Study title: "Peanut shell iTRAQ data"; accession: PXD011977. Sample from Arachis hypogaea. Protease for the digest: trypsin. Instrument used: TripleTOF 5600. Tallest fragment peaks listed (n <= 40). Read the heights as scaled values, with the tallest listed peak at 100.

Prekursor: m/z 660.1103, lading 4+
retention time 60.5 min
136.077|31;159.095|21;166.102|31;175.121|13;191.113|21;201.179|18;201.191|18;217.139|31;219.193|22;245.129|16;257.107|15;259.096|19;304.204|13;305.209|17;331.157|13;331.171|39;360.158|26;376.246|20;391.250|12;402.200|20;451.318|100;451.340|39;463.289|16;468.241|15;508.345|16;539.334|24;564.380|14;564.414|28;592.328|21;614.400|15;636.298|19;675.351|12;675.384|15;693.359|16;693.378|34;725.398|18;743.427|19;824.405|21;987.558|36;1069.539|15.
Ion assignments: 451.318 y1+ +K[iTRAQ8plex]; 539.334 y6++; 463.289 b2+ +[iTRAQ8plex]-TG; 592.328 b3+ +E; 693.378 b4+ +T; 824.405 b5+ +M; 675.351 b4-H2O+; 136.077 Y immonium
Top hit: [iTRAQ8plex]-TGETMPFIYDTVWDLIK[iTRAQ8plex] (confidence 0.90)
Cleavages seen: 6 of 16; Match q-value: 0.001; Stretches of unproven order: T1-G2, P6-T11, V12-I16